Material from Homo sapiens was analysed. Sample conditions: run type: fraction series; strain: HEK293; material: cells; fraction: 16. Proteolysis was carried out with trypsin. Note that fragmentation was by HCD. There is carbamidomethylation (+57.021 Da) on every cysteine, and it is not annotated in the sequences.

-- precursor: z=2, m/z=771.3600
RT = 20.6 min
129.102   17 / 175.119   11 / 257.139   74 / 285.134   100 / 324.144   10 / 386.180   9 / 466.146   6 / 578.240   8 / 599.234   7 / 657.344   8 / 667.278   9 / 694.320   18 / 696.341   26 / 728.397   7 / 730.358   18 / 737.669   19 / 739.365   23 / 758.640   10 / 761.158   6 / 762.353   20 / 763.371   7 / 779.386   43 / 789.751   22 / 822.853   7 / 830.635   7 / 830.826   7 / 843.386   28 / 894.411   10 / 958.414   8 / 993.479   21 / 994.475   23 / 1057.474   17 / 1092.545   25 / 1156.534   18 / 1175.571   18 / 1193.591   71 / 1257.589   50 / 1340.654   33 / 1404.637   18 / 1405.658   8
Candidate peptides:
1. HFTVVDM(+15.99)PGYGFR (firm, 99%)
PTMs: oxidation on M7
Theoretical neutral mass: 1540.7133 Da
Bonds covered: 8 of 12
Protein: GTP-binding protein 8 (GTPBP8, Q8N3Z3)
Position in protein: 159-171
Organism: Homo sapiens
Stretches of unproven order: P8-F12
Fragment annotation: 175.119: y1+, 696.341: y6+, 843.386: y7+, 958.414: y8+, 1057.474: y9+, 1156.534: y10+, 1257.589: y11+, 1404.637: y12+, 285.134: b2+, 386.180: b3+, 779.386: y7-CH4SO+, 894.411: y8-CH4SO+, 993.479: y9-CH4SO+, 1092.545: y10-CH4SO+, 1193.591: y11-CH4SO+, 1340.654: y12-CH4SO+, 694.320: y12-NH3++, 257.139: a2+, 739.365: parent-CH4SO++, 762.353: parent-H2O++, 994.475: y9-CH4SO+ iso1